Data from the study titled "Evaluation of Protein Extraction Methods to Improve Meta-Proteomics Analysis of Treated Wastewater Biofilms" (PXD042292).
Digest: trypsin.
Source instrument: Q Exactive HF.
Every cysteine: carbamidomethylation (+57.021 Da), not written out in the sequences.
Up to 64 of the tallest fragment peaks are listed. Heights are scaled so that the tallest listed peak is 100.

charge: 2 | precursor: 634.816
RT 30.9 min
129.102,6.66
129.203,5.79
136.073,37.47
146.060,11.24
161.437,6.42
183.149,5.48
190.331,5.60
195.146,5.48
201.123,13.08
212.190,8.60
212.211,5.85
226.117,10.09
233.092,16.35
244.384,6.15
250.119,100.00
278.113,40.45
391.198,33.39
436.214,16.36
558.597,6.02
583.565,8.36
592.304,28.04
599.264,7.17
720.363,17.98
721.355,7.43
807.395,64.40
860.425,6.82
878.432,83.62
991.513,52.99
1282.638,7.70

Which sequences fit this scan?
NYLASQGVSSSR
Confidence: confident, 99%

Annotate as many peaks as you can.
{"y4": 436.21, "y6": 592.30, "y7": 720.36, "y8": 807.40, "y9": 878.43, "y10": 991.51, "b2": 278.11, "b3": 391.20, "y9-H2O": 860.43, "a2": 250.12, "Imm-Y": 136.07}

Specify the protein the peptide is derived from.
OmpA family protein (KTH64_03885, A0AAW5RAI8, Acinetobacter junii), residues 174 to 185; number of other genes with the same peptide: 1.

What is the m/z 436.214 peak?
It is y4 at m/z 436.214: the last 4 residues (SSSR), charge 1+.

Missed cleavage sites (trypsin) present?
Missed cleavages: none.

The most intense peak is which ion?
At m/z 250.119: a2, corresponding to the first 2 residues (NY), charge 1+, minus CO.